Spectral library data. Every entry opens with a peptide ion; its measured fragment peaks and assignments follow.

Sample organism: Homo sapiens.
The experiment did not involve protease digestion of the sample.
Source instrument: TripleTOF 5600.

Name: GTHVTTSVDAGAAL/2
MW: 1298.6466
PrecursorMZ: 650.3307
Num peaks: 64
110.075 5
129.102 6
136.080 4
187.071 3 DA internal
203.138 35 y2+
234.094 9
237.137 3 HV internal
263.194 7
278.120 3 b3-H2O+
296.136 30 b3+
315.131 5 DAGA internal
367.219 8
395.204 47 b4+
399.196 10
462.724 3
476.228 5 b10-H2O++
478.240 9 b5-H2O+
487.178 4
496.250 10 b5+
499.753 4
504.746 13 b11-H2O++
513.752 20 b11++
540.256 4 b12-H2O++
549.271 28 b12++
575.790 8 b13-H2O++
579.303 14 b6-H2O+
584.794 5 b13++
597.302 13 b6+
629.250 4
641.329 8 prec-H2O++
648.313 19
666.326 24 b7-H2O+
684.329 17 b7+
754.381 3
765.398 39 b8-H2O+
783.405 16 b8+
852.369 4
852.414 4
862.408 4
898.438 81 b9+
909.418 21
927.426 14
929.436 8
959.455 4
969.478 26 b10+
980.428 6
990.448 6
991.509 7
998.472 13
1008.486 13 b11-H2O+
1026.490 97 b11+
1055.503 4
1057.460 5
1058.492 7
1061.541 5
1069.510 11
1079.521 8 b12-H2O+
1097.536 100 b12+
1150.526 3 b13-H2O+
1168.557 32 b13+
1193.656 5
1281.589 16
1537.663 5
1627.779 6
Probability: 0.99

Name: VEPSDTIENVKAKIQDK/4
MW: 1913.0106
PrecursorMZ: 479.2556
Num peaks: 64
102.056 8 Imm-E
129.102 14 y1-H2O+
187.144 7
201.120 63 a2+
229.116 55 b2+
229.133 10
262.136 11 y2+
282.103 6
286.102 11 SDT-H2O internal
297.159 6
300.114 15 PSD internal
300.127 9
304.111 7 SDT internal
313.108 6
357.178 6 IEN internal
365.224 8
372.190 12 y3-H2O+
383.161 6
390.224 6
401.159 9
401.173 11 PSDT internal
401.183 9
422.226 16 y15++++
422.240 19
433.151 7
503.278 10 y4+
503.288 7
562.641 100 y15+++
562.999 8
586.844 9 y10++
607.163 10
611.265 7 b6-H2O+
631.362 9 y5+
631.397 7
643.386 8 y11++
702.394 10
702.415 29 y6+
702.442 12
745.340 14
794.929 37 y14++
830.506 16 y7+
830.524 19
1026.607 6 y9-NH3+
1043.608 8 y9+
1043.644 9
1136.664 9
1147.419 6
1147.629 7
1154.653 16 y10-H2O+
1154.660 9
1172.634 25
1172.690 26 y10+
1283.407 6
1367.850 14
1386.837 8 y12+
1386.865 6
1434.557 7
1435.605 18
1483.820 6 y13-H2O+
1501.833 22 y13+
1517.782 7
1570.862 12 y14-H2O+
1588.861 13 y14+
1914.100 22
Probability: 0.99

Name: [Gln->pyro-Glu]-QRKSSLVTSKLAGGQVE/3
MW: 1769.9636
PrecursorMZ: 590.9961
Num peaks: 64
102.055 9 Imm-E
129.101 25
148.058 52 y1+
216.133 9 KS internal
243.108 13 GGQ internal
247.126 45 y2+
377.732 24
377.740 18
508.956 13
570.300 9 b5+
606.359 8 b11++
606.371 9
655.385 38 a6+
655.404 14
683.368 12
683.379 16 b6+
683.393 16
707.419 11
743.419 10 y15-H2O++
754.410 12 b15-NH3++
754.425 14
754.439 11
754.450 9 a7+
754.465 25
762.923 82 b15++
762.938 100
782.437 25
782.451 36 b7+
782.464 31
782.482 19
798.457 8
798.480 16
812.467 59 b16++
842.471 12
865.490 15 b8-H2O+
871.445 9 y9-NH3+
883.510 13 b8+
952.520 12 b9-H2O+
952.547 11
970.512 16 b9+
987.551 16
987.564 14
987.580 21
989.531 15 y10+
989.547 10
1098.630 21 b10+
1180.617 15
1180.663 11
1193.703 14 b11-H2O+
1263.742 17
1282.736 24 b12+
1282.764 23
1282.779 15
1339.769 12 b13+
1396.792 10 b14+
1413.793 25
1413.877 10
1506.838 27 b15-H2O+
1524.858 13 b15+
1623.913 28 b16+
1623.962 16
1624.022 10
1752.956 15
1771.065 42
Probability: 0.99

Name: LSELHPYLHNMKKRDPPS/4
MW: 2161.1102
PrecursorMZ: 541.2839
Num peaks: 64
110.071 36 Imm-H
173.125 6 a2+
203.108 10 y2+
217.081 5
251.145 10
261.116 6
261.125 8
300.158 56 y3+
380.192 6 ELH internal
405.184 7
439.236 14
465.243 8
467.225 14 SELH internal
467.235 7
648.682 7
654.675 14 y16+++
699.364 7
699.385 13 y6+
739.385 6
743.391 6 y12++
773.389 5
773.418 8
791.909 23 y13++
792.449 5
827.466 6 y7+
827.486 5
910.480 5
910.493 5
958.483 6
958.514 5 y8+
1023.557 5
1072.549 15 y9+
1072.575 14
1072.591 5
1209.615 6 y10+
1209.629 11
1283.634 17
1283.652 10
1283.668 32
1283.689 17
1283.711 20
1283.741 12
1582.740 5
1582.766 11
1582.796 9
1582.819 8 y13+
1582.837 51
1582.871 5
1621.091 11
1719.889 13 y14+
1719.918 8
1749.868 9
1749.907 23
1831.977 6
1861.974 16
1942.970 6 b16-NH3+
1960.960 7
1961.039 11
2047.978 23
2048.034 100
2049.131 9
2160.659 8
2160.916 8
2162.100 49 prec+
Probability: 0.99